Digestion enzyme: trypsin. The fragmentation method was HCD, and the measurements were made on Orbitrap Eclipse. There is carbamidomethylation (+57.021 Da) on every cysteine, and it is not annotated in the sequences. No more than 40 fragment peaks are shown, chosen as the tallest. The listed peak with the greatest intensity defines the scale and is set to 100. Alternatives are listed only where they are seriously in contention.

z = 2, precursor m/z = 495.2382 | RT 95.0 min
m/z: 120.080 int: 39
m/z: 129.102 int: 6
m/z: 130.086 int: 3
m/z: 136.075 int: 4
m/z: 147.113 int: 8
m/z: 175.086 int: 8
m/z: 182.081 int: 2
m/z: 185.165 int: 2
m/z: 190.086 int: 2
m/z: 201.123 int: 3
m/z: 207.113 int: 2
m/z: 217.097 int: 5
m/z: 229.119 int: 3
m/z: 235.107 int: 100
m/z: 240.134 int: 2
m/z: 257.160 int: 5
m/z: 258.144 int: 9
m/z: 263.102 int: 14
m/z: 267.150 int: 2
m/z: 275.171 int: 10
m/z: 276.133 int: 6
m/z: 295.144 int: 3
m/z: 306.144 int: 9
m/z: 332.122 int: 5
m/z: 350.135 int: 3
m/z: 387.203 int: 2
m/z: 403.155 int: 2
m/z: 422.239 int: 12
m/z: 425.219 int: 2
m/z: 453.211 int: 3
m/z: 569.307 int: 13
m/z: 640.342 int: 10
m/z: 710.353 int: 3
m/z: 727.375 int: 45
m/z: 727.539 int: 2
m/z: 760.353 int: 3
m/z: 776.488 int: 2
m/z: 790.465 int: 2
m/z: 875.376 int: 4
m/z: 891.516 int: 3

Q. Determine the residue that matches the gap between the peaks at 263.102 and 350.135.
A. A difference of 87.033 is observed; it matches serine (S), residue mass 87.032.

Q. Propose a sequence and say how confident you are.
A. DFSAFFQK (99%)

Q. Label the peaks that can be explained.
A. y1 147.113, y2 275.171, y3 422.239, y4 569.307, y5 640.342, y6 727.375, b2 263.102, b3 350.135, y1-H2O 129.102, y1-NH3 130.086, y2-H2O 257.160, y2-NH3 258.144, y6-NH3 710.353, b3-H2O 332.122, a2 235.107, internal FF-CO 267.150, internal FQ 276.133, internal FF 295.144, internal FSA 306.144, internal FSAF 453.211, Imm-F 120.080

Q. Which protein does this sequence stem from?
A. Mitochondrial proton/calcium exchanger protein (Letm1, A0A9J7EYX3), residues 429 to 436 (not unique: other genes encoding it, 2).

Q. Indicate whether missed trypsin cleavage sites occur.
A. There are none.